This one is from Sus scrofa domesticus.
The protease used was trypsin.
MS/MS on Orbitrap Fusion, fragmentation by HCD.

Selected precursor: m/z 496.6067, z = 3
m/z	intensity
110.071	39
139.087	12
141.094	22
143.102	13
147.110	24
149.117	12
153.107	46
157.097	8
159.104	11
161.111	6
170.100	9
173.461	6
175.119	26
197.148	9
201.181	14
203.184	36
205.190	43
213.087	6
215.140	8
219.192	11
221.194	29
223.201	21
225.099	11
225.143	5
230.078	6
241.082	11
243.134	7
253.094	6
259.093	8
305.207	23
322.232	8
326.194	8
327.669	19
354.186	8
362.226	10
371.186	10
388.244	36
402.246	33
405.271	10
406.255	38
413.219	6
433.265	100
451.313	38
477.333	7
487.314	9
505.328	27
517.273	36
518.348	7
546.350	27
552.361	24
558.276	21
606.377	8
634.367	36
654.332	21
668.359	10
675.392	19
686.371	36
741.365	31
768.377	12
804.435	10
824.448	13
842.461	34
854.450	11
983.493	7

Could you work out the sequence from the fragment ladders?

Precursor m/z 496.6067, charge 3+, neutral mass 1486.798 Da.

We read the y series from the C-terminus, starting from water plus a proton (19.018):
y1 175.119: +156.101 = R
y3 402.246: +227.127 = a gap that could be A + R, or L/I + N, or Q + V
y4 517.273: +115.027 = D
y5 654.332: +137.059 = H
y6 741.365: +87.033 = S
y7 854.450: +113.085 = L/I
y8 983.493: +129.043 = E
How far from the last y ion to MH+? 504.31 = a gap that could be L/I + S, or T + V, after taking off the terminal +304.21

Series: b; read from: N-terminus; start: a proton (1.007):
b2 505.328: +504.321 = a gap that could be L/I + S, or T + V, after taking off the terminal +304.21
b3 634.367: +129.039 = E

That gives [504.321 Da]ELSHD[227.127 Da]R; these steps do not settle the rest. L = Leu or Ile.

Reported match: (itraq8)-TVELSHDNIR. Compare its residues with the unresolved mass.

Gap 504.321 -> (itraq8)-TV (504.321)
Gap 227.127 -> NI (227.127)
The peptide's calculated mass is 1486.805 Da.

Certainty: very high
Peak assignments:
mz,ion
175.119,y1 +R
402.246,y3 +NI
517.273,y4 +D
654.332,y5 +H
327.669,y5++
741.365,y6 +S
371.186,y6++
854.450,y7 +L
983.493,y8 +E
505.328,b2 +(itraq8)-TV
634.367,b3 +E
487.314,b2-H2O
477.333,a2
606.377,a3
110.071,imm H